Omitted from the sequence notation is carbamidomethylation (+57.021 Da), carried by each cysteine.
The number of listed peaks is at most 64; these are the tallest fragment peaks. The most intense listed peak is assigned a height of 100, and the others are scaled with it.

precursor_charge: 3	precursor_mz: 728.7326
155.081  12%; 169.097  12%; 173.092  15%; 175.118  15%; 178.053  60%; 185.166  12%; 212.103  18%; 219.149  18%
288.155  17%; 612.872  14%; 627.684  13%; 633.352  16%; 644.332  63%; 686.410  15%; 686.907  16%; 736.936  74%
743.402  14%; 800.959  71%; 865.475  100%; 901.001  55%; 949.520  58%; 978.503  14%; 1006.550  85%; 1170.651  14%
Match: ATGGPAEQTFATLVGLELRPR [90%]
Modifications: none
Intensity explained: 70%
Cleavages seen: 9 of 20
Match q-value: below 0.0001
Source protein: Hydrolase (RAM_06310, A0A9R0NSD6)
Position in protein: 347-367
Residues whose order the peaks leave open: A1-T2, A11-P20
Annotation: 175.118 [y1], 612.872 [y11^2], 686.410 [y12^2], 736.936 [y13^2], 800.959 [y14^2], 865.475 [y15^2], 901.001 [y16^2], 949.520 [y17^2], 1006.550 [y19^2], 173.092 [b2], 155.081 [b2-H2O], 212.103 [b3-H2O], 169.097 [int(PA)], 686.907 [y12^2 13C]

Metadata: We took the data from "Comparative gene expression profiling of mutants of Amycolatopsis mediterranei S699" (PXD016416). This one is from Amycolatopsis mediterranei S699. The sample: material: cells. The protease here was trypsin. MS/MS acquired on Q Exactive.